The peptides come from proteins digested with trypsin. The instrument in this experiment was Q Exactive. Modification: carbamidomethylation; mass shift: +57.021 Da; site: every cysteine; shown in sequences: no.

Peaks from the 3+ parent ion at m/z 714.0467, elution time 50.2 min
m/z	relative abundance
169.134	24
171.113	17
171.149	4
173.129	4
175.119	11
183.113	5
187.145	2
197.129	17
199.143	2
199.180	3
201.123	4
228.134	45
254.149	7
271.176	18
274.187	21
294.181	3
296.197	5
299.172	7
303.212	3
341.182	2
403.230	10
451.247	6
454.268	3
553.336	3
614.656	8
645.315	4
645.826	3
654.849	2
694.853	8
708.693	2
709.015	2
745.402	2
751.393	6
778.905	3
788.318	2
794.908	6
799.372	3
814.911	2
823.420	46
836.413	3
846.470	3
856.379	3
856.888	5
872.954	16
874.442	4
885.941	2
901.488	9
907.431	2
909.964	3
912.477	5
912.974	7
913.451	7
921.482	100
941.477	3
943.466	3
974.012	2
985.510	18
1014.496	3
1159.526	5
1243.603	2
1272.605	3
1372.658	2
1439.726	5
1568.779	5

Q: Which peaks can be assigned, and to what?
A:
mz,ion
175.119,y1 +R
274.187,y2 +V
403.230,y3 +E
901.488,y8
451.247,y8++
645.315,y11++ +ICD
694.853,y12++ +V
751.393,y13++ +L
794.908,y14++ +S
823.420,y15++ +G
872.954,y16++ +V
921.482,y17++ +P
985.510,y19++ +GA
171.113,b2 +GL
228.134,b3 +G
299.172,b4 +A
1159.526,y10-NH3
1272.605,y11-NH3
814.911,y15-NH3++
912.477,y17-H2O++
912.974,y17-NH3++
271.176,a4
169.134,int(PV-CO)
173.129,int(SL-CO)
183.113,int(SL-H2O)
197.129,int(PV)
201.123,int(SL)
254.149,int(PVG)
341.182,int(PVGS)
454.268,int(PVGSL)
553.336,int(PVGSLV)

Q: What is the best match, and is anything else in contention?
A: GLGAPVGSLVICDAGRVDEVR
Posterior probability: 0.99

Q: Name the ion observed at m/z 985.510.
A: The ion y19++ accounts for m/z 985.510: the last 19 residues (GAPVGSLVICDAGRVDEVR), charge 2+.